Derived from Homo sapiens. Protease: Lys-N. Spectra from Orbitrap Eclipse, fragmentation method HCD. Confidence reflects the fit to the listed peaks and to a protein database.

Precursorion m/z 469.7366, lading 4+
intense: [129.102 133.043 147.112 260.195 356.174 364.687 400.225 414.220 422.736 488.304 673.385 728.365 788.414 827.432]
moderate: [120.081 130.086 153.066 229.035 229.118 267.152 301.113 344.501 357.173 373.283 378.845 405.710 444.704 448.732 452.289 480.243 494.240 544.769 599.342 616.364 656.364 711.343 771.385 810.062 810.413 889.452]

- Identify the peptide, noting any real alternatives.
  #1 KDRVNDVC[+57.0215]TN[+0.9840]GQDLIK (very strong)

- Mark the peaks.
  147.112: y1, 260.195: y2, 373.283: y3, 488.304: y4, 616.364: y5, 673.385: y6, 788.414: y7, 889.452: y8, 400.225: b3, 728.365: b6, 364.687: b6(2+), 827.432: b7, 414.220: b7(2+), 494.240: b8(2+), 544.769: b9(2+), 129.102: y1-H2O, 130.086: y1-NH3, 599.342: y5-NH3, 656.364: y6-NH3, 771.385: y7-NH3, 711.343: b6-NH3, 356.174: b6-NH3(2+), 810.413: b7-NH3, 405.710: b7-NH3(2+), 229.118: internal-DL, 301.113: internal-N[+0.9840]GQ, 357.173: internal-QDL, 133.043: imm(C(cam))

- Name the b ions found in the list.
  b3, b6, b7, b8 and b9.

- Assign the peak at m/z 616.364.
  Peak m/z 616.364 -> y5: the last 5 residues (QDLIK), charge 1+.

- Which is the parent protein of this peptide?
  Spectrin alpha chain, non-erythrocytic 1 (SPTAN1, Q13813), residues 1923 to 1938.

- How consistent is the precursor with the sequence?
  The theoretical m/z is 469.7362, which gives an error of +0.9 ppm.